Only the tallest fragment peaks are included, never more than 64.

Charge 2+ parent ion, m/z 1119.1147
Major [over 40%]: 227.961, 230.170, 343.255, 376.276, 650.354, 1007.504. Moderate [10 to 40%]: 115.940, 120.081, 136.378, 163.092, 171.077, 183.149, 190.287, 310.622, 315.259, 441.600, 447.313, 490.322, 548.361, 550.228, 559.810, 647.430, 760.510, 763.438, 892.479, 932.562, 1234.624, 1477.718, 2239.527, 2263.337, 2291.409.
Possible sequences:
#1 [TMT6plex]-LFC[Carbamidomethyl]LEDINAGDLVTAK[TMT6plex], secure
PTMs: a TMT 6/10/11-plex tag on the N-terminus, carbamidomethylation on C3 and a TMT 6/10/11-plex tag on K16
Monoisotopic mass: 2236.2179 Da
Bonds covered: 13 of 15
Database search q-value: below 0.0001
Source protein: rRNA biogenesis protein RRP5 (Rrp5, Q9VC94)
Location: 438-453
Neutral mass: 2236.215 Da
Assignments:
immonium F 120.081
tag ion 230.170
a1 315.259
b1 343.255
y1 376.276
y2 447.313
b2 490.322
y3 548.361
y4 647.430
b3 650.354
y5 760.510
b4 763.438
b5 892.479
y7 932.562
b6 1007.504
b8 1234.624
b11 1477.718

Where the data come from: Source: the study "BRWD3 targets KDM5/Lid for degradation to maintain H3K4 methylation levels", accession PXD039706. The sample is from Drosophila melanogaster. Sample details: material: embryos; time: 18-24 h after egg laying; extract: anti-HA immunoprecipitation; mixed conditions: BRWD3-HA IP and Oregon-R control IP, 3 replicates each. enzyme=trypsin. Instrument: Orbitrap Fusion; fragmentation: HCD.